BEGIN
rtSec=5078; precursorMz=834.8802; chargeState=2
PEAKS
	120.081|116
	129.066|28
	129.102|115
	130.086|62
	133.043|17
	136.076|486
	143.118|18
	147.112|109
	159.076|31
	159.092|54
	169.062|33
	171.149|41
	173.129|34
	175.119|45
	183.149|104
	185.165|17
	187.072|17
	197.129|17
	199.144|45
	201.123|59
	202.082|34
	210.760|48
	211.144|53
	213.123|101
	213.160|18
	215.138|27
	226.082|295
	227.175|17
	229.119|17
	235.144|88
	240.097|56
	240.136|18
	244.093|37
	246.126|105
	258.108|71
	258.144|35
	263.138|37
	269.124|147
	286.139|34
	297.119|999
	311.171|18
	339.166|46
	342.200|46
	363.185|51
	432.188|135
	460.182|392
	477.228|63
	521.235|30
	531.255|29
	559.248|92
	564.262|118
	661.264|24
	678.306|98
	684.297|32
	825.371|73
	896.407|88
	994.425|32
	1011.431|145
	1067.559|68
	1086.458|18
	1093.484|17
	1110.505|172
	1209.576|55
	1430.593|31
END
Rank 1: AN(-nh3)GAYVVDAFNSNSEK (likely, 70%)
Neutral mass: 1667.746 Da
Annotated peaks:
* 147.11 = y1 +K
* 363.19 = y3 +SE
* 477.23 = y4 +N
* 564.26 = y5 +S
* 678.31 = y6 +N
* 825.37 = y7 +F
* 896.41 = y8 +A
* 1011.43 = y9 +D
* 1110.51 = y10 +V
* 1209.58 = y11 +V
* 169.06 = b2 +AN(-nh3)
* 226.08 = b3 +G
* 297.12 = b4 +A
* 460.18 = b5 +Y
* 559.25 = b6 +V
* 129.10 = y1-H2O
* 130.09 = y1-NH3
* 258.14 = y2-H2O
* 1093.48 = y10-NH3
* 269.12 = a4
* 432.19 = a5
* 531.26 = a6
* 129.07 = int(GA)
* 159.08 = int(DA-CO)
* 171.15 = int(VV-CO)
* 187.07 = int(DA)
* 199.14 = int(VV)
* 202.08 = int(NS)
* 235.14 = int(YV-CO)
* 263.14 = int(YV)
* 286.14 = int(VDA)
* 120.08 = imm(F)
* 136.08 = imm(Y)

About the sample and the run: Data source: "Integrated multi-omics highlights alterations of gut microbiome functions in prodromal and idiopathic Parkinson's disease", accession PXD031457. Experimental condition: organism: human gut metagenome; material: feces. The enzyme used for digestion was trypsin. The instrument used was Q Exactive HF.